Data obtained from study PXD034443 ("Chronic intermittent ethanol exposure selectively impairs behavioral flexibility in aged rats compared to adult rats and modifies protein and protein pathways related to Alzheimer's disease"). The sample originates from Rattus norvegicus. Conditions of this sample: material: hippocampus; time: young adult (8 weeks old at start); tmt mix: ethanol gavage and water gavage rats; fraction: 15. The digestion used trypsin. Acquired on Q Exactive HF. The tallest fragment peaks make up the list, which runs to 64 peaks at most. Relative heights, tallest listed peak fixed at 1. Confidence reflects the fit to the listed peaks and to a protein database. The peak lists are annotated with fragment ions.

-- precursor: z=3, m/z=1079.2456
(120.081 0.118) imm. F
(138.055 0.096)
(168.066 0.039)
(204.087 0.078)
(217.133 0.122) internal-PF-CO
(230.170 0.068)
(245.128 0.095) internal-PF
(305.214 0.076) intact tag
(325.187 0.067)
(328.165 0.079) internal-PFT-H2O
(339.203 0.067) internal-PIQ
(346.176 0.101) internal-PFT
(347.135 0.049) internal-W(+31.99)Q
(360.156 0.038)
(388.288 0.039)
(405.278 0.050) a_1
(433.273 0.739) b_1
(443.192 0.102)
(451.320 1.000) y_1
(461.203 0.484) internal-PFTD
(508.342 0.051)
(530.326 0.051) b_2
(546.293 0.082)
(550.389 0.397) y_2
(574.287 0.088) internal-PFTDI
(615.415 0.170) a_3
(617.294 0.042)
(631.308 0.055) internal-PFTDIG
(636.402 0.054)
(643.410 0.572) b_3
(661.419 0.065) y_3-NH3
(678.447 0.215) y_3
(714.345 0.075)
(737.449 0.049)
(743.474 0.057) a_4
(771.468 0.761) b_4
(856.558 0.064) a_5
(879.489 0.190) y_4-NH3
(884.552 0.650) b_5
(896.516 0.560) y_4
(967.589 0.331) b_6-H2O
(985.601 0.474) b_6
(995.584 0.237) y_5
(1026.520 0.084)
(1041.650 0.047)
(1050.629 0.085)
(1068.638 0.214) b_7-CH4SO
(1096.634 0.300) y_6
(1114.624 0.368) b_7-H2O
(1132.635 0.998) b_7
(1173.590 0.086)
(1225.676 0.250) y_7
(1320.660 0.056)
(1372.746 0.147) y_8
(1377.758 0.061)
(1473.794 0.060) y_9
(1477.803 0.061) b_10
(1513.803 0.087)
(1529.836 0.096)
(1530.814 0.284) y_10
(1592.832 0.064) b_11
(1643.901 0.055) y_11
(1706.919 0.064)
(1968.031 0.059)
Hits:
1. (+304.21)-QPIQITM(+15.99)PFTDIGTFETVW(+31.99)QVK(+304.21) [90%]
Precursor error: +0.6 ppm
Bonds covered: 19 of 21
Protein: CB1 cannabinoid receptor-interacting protein 1 (Cnrip1, Q5M7A7)
Residues: 103-124
Species: Rattus norvegicus
Order not shown by the fragments: P8-T10